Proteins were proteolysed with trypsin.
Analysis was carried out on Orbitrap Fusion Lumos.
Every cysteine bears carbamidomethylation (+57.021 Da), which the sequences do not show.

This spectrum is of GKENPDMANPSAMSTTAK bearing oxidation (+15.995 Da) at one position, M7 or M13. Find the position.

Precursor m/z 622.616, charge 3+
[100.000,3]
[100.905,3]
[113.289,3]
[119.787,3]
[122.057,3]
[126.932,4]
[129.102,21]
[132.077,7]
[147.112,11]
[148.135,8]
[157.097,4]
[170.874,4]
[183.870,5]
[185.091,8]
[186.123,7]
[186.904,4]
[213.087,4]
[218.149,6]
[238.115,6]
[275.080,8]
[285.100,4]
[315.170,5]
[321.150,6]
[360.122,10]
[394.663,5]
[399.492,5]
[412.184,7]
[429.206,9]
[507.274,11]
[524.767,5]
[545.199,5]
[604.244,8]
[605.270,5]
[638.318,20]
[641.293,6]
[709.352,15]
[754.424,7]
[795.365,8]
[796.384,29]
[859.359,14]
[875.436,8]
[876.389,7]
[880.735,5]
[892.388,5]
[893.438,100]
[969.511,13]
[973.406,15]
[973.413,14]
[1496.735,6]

site: M7 | peptide: GKENPDM(ox)ANPSAMSTTAK. Evidence: y6 at 638.318, y8 at 796.384 and y9 at 893.438. Fits M7. Does not fit M13.

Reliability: confident
Labelled peaks: 129.102 (y1-H2O), 147.112 (y1), 157.097 (internal-PS-CO), 185.091 (internal-PS), 186.123 (b2), 213.087 (internal-PD), 218.149 (y2), 315.170 (b3), 321.150 (b6^2), 360.122 (internal-PDM(ox)), 394.663 (b7^2), 412.184 (b4-NH3), 429.206 (b4), 507.274 (y5), 545.199 (internal-PDM(ox)AN), 638.318 (y6), 641.293 (b6), 709.352 (y7), 795.365 (b8-CH4SO), 796.384 (y8), 859.359 (b8), 875.436 (y9-H2O), 893.438 (y9), 973.406 (b9)